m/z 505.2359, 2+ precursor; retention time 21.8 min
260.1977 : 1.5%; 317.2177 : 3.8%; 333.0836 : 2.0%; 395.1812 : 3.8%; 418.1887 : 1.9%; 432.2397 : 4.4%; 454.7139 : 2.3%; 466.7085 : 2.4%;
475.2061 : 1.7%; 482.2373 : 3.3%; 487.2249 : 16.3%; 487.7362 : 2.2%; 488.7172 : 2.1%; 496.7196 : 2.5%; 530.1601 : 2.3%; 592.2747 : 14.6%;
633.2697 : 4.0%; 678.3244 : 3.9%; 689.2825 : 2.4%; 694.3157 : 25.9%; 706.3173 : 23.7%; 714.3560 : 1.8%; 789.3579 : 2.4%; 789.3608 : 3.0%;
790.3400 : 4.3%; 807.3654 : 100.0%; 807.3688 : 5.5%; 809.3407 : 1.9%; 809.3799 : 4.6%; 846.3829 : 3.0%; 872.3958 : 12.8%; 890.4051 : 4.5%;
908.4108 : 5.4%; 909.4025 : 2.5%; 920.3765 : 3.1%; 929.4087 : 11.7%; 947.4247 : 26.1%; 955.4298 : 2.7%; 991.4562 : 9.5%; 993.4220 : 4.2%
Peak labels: 260.1977 [y(2)] | 317.2177 [y(3)] | 333.0836 [int(C(cam)DG)] | 395.1812 [y(7)-H2O²⁺] | 418.1887 [b(4)] | 432.2397 [y(4)] | 454.7139 [y(8)²⁺] | 496.7196 [p-NH3²⁺] | 592.2747 [y(5)] | 689.2825 [y(6)-NH3] | 706.3173 [y(6)] | 789.3579 [y(7)-H2O] | 790.3400 [y(7)-NH3] | 807.3654 [y(7)] | 890.4051 [y(8)-H2O] | 908.4108 [y(8)]
Putative IDs:
- TTTNC(cam)DGIK, very strong
Mods: carbamidomethylation on C5
Formula: C39H68N12O17S
Calculated mass: 1008.4546 Da
Mass error: +2.6 ppm
Matched intensity: 53%
Bond coverage: 7 of 8
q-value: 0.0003
Neutral mass: 1008.457 Da
Residues the ladder does not order: I8-K9

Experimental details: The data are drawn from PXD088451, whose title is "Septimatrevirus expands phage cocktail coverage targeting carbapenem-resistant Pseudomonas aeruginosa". Cleavage enzyme: trypsin. Spectrometer: timsTOF HT.